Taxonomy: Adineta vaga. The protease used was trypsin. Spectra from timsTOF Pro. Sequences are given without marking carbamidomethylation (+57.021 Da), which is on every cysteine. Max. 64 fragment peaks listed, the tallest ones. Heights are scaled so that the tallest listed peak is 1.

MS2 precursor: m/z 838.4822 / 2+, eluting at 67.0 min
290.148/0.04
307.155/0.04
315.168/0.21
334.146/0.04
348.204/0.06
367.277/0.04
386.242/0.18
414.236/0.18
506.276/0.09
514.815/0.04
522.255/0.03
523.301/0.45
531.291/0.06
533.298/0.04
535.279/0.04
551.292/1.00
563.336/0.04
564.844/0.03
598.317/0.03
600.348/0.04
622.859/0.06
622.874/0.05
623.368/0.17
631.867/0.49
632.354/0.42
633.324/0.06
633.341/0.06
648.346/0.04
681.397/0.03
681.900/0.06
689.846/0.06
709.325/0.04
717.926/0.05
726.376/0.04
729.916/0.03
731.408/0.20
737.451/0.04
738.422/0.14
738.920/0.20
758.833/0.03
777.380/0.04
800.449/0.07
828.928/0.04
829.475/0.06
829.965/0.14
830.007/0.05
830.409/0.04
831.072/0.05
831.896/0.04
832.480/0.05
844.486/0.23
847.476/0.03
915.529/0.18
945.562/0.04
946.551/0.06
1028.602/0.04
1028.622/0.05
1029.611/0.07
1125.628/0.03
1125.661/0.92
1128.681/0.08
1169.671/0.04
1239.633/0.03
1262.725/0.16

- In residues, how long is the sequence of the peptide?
  Length: 16 residues.

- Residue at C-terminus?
  The residue is arginine (R).

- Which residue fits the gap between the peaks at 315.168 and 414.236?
  The distance between the peaks is 99.068, which fits the residue mass of valine (V), 99.068.

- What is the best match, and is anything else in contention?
    SINVHPLAIVTAAVDR [0.99]

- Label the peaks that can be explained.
  290.148,y2
315.168,b3
348.204,internal HPL
386.242,a4
414.236,b4
514.815,y10²⁺
523.301,a5
531.291,y5
551.292,b5
563.336,y11²⁺
600.348,b12-NH3²⁺
622.859,y12-H2O²⁺
631.867,y12²⁺
648.346,b6
681.397,y13²⁺
729.916,y14-NH3²⁺
731.408,y7
738.422,y14²⁺
738.920,y14²⁺ 13C
829.475,p-H2O²⁺
829.965,p-NH3²⁺
832.480,b8
844.486,y8
915.529,y9
945.562,b9
1028.602,y10
1125.661,y11
1262.725,y12

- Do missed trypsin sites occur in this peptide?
  None.

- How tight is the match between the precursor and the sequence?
  Using the theoretical m/z of 838.4781, one obtains an error of +4.9 ppm.

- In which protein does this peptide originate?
  HotDog ACOT-type domain-containing protein (EDS130_LOCUS1857, A0A813NPU6, Adineta ricciae), residues 160 to 175 (not unique: other genes encoding it, 14).